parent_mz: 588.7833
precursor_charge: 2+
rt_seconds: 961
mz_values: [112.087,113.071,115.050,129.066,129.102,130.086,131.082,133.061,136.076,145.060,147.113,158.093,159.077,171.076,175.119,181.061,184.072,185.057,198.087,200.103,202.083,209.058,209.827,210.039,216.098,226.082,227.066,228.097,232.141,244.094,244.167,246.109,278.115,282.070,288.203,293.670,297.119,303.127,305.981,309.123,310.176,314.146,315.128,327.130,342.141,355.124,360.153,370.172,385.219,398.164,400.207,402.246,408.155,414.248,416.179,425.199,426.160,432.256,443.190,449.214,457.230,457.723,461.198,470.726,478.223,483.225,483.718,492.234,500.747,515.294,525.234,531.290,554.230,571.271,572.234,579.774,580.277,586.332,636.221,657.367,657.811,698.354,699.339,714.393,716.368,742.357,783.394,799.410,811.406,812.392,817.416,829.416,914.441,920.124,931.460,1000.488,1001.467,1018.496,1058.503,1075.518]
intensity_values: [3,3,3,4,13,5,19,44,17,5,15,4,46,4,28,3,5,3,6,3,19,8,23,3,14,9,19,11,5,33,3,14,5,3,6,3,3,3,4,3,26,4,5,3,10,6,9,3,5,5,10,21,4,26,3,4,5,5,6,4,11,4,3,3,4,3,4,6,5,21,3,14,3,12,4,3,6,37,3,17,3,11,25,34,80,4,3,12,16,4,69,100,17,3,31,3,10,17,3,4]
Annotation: 175.119 y1+, 288.203 y2+, 402.246 y3+, 531.290 y4+, 716.368 y6+, 817.416 y7+, 931.460 y8+, 1018.496 y9+, 1075.518 y10+, 159.077 b2+, 246.109 b3+, 360.153 b4+, 461.198 b5+, 158.093 y1-NH3+, 385.219 y3-NH3+, 698.354 y6-H2O+, 699.339 y6-NH3+, 799.410 y7-H2O+, 400.207 y7-H2O++, 914.441 y8-NH3+, 457.230 y8-H2O++, 457.723 y8-NH3++, 1000.488 y9-H2O+, 1001.467 y9-NH3+, 500.747 y9-H2O++, 228.097 b3-H2O+, 342.141 b4-H2O+, 443.190 b5-H2O+, 572.234 b6-NH3+, 131.082 a2+, 579.774 prec-H2O++, 580.277 prec-NH3++, 145.060 int GS, 184.072 int SN-H2O, 198.087 int NT-H2O, 202.083 int SN, 216.098 int NT, 226.082 int EN-H2O, 244.094 int EN, 297.119 int QGE-H2O, 315.128 int QGE, 416.179 int TQGE, 112.087 imm. R-NH3
Ranking:
1) TGSNTQGENLR [99%]
Elemental formula: C45H77N17O20
Error: -0.9 ppm
Explained intensity: 52%
Bond coverage: 9 of 10
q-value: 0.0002
Protein's organism: Clostridioides difficile
Residues whose order the peaks leave open: Q6-G7

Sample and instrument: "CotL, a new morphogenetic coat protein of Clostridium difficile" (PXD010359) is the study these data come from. Taxon: Clostridioides difficile 630. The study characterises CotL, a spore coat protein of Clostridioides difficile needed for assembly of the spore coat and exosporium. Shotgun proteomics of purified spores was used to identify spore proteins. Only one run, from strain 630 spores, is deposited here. Proteins were subjected to digestion with trypsin. The peptide ions were fragmented by HCD; the mass spectrometer was Q Exactive HF.